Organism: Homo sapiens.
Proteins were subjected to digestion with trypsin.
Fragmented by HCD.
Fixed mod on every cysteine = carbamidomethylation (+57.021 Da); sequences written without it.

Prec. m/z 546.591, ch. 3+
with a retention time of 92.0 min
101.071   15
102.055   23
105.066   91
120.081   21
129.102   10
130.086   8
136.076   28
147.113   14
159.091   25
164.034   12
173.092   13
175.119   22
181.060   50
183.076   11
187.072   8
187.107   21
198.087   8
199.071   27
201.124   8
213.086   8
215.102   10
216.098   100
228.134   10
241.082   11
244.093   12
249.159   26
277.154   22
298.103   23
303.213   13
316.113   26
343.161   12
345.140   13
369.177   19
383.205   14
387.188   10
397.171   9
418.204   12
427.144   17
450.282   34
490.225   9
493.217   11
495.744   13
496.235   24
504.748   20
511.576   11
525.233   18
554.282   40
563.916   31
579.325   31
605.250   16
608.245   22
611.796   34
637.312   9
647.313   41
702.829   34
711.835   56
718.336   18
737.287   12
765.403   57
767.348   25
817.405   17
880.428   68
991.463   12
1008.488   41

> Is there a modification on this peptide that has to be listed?
No, there is none to report.

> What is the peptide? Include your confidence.
1) SQEADVQDWEFRK [99%]

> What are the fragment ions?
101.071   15 imm Q
102.055   23 imm E
105.066   91 unassigned
120.081   21 imm F
129.102   10 y1-H2O
130.086   8 y1-NH3
136.076   28 unassigned
147.113   14 y1
159.091   25 imm W
164.034   12 unassigned
173.092   13 unassigned
175.119   22 unassigned
181.060   50 unassigned
183.076   11 unassigned
187.072   8 internal-AD
187.107   21 internal-DV-CO
198.087   8 b2-H2O
199.071   27 b2-NH3
201.124   8 unassigned
213.086   8 unassigned
215.102   10 internal-DV
216.098   100 b2
228.134   10 internal-VQ
241.082   11 unassigned
244.093   12 internal-QD
249.159   26 unassigned
277.154   22 unassigned
298.103   23 internal-EAD-H2O
303.213   13 y2
316.113   26 internal-EAD
343.161   12 internal-DVQ
345.140   13 b3
369.177   19 unassigned
383.205   14 y5(2+)
387.188   10 unassigned
397.171   9 unassigned
418.204   12 unassigned
427.144   17 unassigned
450.282   34 y3
490.225   9 unassigned
493.217   11 unassigned
495.744   13 y7-H2O(2+)
496.235   24 y7-NH3(2+)
504.748   20 y7(2+)
511.576   11 unassigned
525.233   18 unassigned
554.282   40 y8(2+)
563.916   31 unassigned
579.325   31 y4
605.250   16 unassigned
608.245   22 unassigned
611.796   34 y9(2+)
637.312   9 unassigned
647.313   41 y10(2+)
702.829   34 y11-H2O(2+)
711.835   56 y11(2+)
718.336   18 unassigned
737.287   12 unassigned
765.403   57 y5
767.348   25 y12-NH3(2+)
817.405   17 unassigned
880.428   68 y6
991.463   12 y7-NH3
1008.488   41 y7

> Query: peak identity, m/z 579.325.
The annotation at m/z 579.325 is y4, which stands for the last 4 residues (EFRK), charge 1+.

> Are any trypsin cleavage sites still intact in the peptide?
Cleavage was missed after R12, for a total of 1.

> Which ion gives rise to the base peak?
Ion: b2. m/z: 216.098. Corresponds to the first 2 residues (SQ), charge 1+.

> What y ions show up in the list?
y1, y2, y3, y4, y5, y6, y7, y8, y9, y10 and y11.